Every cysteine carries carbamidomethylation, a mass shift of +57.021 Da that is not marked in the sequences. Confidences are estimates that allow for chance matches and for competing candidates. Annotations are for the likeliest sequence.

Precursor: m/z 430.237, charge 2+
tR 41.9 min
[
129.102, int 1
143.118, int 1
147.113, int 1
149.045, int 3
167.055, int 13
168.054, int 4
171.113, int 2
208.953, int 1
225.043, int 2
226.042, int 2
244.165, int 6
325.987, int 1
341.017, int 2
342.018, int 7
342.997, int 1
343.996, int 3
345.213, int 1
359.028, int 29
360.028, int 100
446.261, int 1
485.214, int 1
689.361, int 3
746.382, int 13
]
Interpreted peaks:
y1: 147.113
y2: 244.165
y3: 345.213
y4: 446.261
y6: 689.361
y7: 746.382
b2: 171.113
y1-H2O: 129.102
a2: 143.118
Proposed peptide: IGGWTTPK
Match probability: 90%
Formula: C40H62N10O11
Theoretical neutral mass: 858.4600 Da
Share of listed intensity explained: 15%
Bonds covered: 6 of 7
Protein: Aconitate hydratase, mitochondrial (A0A0F7SWH2)
Residues: 237-244
Organism: Phaffia rhodozyma
Observed mass: 858.459 Da
Order taken from the database: G3-W4

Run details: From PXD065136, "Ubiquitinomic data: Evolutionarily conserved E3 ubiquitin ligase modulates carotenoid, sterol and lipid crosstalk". Material from Phaffia rhodozyma was analysed. The sample: strain: CBS 6938; genotype: wild type; material: cells; time: 12 h culture; extract: K-ε-GG ubiquitin remnant peptide enrichment. The proteins were cleaved with trypsin. The spectra come from Q Exactive HF-X, and fragmentation was by HCD.